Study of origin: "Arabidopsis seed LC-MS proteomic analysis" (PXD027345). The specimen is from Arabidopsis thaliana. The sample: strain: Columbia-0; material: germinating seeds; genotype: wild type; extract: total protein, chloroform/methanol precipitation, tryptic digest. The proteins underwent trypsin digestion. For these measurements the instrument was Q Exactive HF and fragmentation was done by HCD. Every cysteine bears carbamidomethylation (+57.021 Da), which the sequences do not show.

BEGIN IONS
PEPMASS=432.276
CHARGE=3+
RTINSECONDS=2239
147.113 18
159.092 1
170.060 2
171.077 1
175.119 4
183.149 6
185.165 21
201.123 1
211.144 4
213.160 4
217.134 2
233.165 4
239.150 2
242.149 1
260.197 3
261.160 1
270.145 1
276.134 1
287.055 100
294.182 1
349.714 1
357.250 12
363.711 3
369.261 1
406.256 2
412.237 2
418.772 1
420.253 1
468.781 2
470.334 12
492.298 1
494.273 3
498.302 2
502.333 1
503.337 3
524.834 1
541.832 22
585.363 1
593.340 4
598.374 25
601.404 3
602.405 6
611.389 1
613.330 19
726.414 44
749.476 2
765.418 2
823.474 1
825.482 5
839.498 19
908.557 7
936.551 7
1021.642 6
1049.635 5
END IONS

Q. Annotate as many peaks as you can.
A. {"y1 +K": 147.113, "y2 +I": 260.197, "y3 +P": 357.250, "y4 +L": 470.334, "y5 +D": 585.363, "y8 2+ +RLE": 492.298, "y9 2+ +V": 541.832, "y10 2+ +L": 598.374, "b2 +VL": 213.160, "b7": 825.482, "a2": 185.165, "int LVR": 369.261, "int VRLE": 498.302}

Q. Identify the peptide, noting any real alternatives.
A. VLVRLEDLPIK (99%)

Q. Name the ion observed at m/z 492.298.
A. That peak, m/z 492.298, is y8 2+: the last 8 residues (RLEDLPIK), charge 2+.

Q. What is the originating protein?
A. 10 kDa chaperonin 2, chloroplastic (CPN10-2, O80504), residues 59 to 69 (other genes whose proteins hold it: 1).

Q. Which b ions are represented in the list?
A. b2 and b7.